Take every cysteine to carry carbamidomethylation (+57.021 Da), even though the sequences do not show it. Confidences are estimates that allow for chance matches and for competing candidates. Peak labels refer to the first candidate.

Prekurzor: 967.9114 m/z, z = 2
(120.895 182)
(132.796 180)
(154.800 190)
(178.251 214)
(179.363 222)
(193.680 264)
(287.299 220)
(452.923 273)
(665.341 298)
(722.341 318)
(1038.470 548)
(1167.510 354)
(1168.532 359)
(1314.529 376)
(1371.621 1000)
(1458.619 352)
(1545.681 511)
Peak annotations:
* 722.341 = y6
* 1038.470 = y9
* 1167.510 = y10
* 1371.621 = y12
* 1458.619 = y13
* 1545.681 = y14
Sequence: SSSQSSGFESQTSSMNQR
Probability correct: 90%
Formula: C74H119N25O34S
Monoisotopic mass: 1933.8072 Da
Explained intensity: 53%
Cleavages seen: 6 of 17
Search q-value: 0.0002
Protein's organism: Trichoplusia ni
Precursor neutral mass: 1933.808 Da

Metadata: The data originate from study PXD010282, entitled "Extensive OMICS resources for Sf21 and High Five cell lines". Species in the dataset: Spodoptera frugiperda and Trichoplusia ni. For digestion, trypsin was used. Fragment peaks have been charge-reduced to 1+ wherever their charge could be determined.